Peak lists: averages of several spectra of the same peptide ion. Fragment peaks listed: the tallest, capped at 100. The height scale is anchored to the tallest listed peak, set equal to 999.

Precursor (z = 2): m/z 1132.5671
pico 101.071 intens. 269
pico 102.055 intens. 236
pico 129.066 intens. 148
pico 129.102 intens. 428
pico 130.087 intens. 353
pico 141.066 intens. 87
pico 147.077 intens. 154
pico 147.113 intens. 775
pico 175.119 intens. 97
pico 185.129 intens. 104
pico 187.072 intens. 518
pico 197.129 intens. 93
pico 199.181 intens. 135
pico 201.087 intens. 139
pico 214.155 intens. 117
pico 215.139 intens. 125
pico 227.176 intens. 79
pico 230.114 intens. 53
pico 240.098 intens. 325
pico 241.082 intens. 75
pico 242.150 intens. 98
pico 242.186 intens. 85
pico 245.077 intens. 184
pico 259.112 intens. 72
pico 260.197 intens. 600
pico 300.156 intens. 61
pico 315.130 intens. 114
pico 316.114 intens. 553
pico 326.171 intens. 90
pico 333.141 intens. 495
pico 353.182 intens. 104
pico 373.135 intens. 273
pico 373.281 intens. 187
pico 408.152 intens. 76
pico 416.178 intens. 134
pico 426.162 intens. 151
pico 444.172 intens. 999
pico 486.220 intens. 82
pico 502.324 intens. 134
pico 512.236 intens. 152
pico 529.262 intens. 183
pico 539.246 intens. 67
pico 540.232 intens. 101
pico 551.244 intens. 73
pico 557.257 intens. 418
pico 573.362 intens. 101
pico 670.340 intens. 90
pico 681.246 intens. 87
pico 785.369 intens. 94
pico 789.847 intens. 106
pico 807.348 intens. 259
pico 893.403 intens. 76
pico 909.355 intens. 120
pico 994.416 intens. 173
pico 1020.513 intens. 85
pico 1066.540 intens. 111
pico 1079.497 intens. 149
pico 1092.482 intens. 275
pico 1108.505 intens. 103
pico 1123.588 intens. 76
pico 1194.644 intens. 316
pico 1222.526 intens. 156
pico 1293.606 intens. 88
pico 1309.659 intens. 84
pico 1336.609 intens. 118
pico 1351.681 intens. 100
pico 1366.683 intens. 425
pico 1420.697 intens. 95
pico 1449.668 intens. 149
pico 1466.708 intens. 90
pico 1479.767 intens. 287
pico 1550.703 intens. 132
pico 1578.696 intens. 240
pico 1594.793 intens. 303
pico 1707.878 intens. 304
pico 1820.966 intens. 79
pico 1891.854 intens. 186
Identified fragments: y1 +K 147.113, y2 +L 260.197, y3 +I 373.281, y4 +E 502.324, y5 +A 573.362, y12 1309.659, y13 +G 1366.683, y14 +I 1479.767, y15 +D 1594.793, y16 +L 1707.878, y17 +I 1820.966, b2 +AD 187.072, b3 +E 316.114, b4 +Q 444.172, b5 +I 557.257, b6 +L 670.340, b7 +D 785.369, b10 +IGD(+21.98) 1092.482, b15 1578.696, b18 +LAE 1891.854, y1-18 129.102, y1-17 130.087, y2-18 242.186, b4-18 426.162, b5-18 539.246, b5-17 540.232, a4 416.178, a5 529.262, a15 1550.703, LA internal 185.129, IL-28 internal 199.181, AE internal 201.087, QI-28 internal 214.155, IL internal 227.176, ASA internal 230.114, QI internal 242.150, DE internal 245.077, DEQ internal 373.135, DEQI internal 486.220, immonium Q 101.071, immonium E 102.055
Sequences that fit: {"ADEQILDIGDASAQELAEILK and a sodium ion in place of a proton (+21.982 Da), position not fixed by the fragments": 0.99}
Source protein: Phosphoglycerate kinase (pgk, P0A799) | Location: 279-299 | Organism: Escherichia coli

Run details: The sample originates from Escherichia coli. The fragmentation method was HCD.